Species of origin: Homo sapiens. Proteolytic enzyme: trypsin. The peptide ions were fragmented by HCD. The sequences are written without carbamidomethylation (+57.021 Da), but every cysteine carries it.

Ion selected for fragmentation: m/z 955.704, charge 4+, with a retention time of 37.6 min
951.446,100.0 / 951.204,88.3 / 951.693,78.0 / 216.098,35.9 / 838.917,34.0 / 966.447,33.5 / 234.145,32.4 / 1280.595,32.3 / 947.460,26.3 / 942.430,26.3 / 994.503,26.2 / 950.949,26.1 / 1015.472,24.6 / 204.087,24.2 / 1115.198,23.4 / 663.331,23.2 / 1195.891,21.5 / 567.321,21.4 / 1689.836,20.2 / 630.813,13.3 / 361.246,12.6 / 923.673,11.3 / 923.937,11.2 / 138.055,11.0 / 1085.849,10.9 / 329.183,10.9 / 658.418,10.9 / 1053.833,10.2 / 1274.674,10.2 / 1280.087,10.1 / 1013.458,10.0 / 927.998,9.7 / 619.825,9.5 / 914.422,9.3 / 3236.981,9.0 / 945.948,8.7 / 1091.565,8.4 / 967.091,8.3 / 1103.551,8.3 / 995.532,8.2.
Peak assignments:
- y2, 234.145
- y6, 663.331
- y9, 994.503
- y11(2+), 630.813
- y16(2+), 950.949
- b5, 567.321
- b11(2+), 619.825
- b15(2+), 838.917
- b22(2+), 1280.087
- b24(3+), 942.430
- b31(3+), 1195.891
- b17-NH3(2+), 951.446
- prec-NH3(4+), 951.204
- internal QS, 216.098
- b22(2+) M+1, 1280.595
Putative peptide: VVRPDSELGERPPEDNQSFQYDHEAFLGKEDSK with an M+1 precursor, 0.90
Elemental formula: C165H248N46O59 | Calculated monoisotopic mass: 3817.7820 Da | Share of listed intensity explained: 55% | Cleavages seen: 8 of 32 | Source protein: Reticulocalbin-1 (RCN1, Q15293) | Species: Homo sapiens | Order taken from the database: V1-D5, S6-R11, P12-D15, N16-Q17, S18-D22, H23-E24, A25-L27, G28-D31, S32-K33